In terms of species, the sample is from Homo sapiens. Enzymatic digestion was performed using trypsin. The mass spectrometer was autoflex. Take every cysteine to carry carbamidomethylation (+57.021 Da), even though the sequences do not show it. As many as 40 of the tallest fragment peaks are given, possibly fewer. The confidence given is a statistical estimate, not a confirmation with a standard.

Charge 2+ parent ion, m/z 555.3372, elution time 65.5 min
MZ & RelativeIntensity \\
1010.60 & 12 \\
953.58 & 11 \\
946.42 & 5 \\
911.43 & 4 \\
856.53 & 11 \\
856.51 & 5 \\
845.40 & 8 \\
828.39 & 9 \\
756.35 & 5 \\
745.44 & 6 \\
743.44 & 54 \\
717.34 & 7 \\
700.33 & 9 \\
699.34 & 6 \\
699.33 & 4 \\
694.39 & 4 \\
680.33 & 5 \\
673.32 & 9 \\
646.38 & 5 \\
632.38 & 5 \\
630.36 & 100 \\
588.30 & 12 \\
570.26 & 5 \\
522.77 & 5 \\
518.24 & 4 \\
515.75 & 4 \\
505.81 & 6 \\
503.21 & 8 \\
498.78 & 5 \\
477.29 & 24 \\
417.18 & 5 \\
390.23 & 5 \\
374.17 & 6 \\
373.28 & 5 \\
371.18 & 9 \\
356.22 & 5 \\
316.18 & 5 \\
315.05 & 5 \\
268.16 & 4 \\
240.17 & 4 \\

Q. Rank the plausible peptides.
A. VGPIIPCILK, probability 99%

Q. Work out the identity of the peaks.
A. [(373.28, "y_3 +ILK"), (630.36, "y_5 +PC"), (743.44, "y_6 +I"), (856.53, "y_7 +I"), (953.58, "y_8 +P"), (477.29, "y_8^2"), (1010.60, "y_9 +G"), (505.81, "y_9^2"), (268.16, "internal-GPI"), (371.18, "internal-IPC"), (694.39, "internal-PIIPCI")]

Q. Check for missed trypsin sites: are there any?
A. The peptide contains none.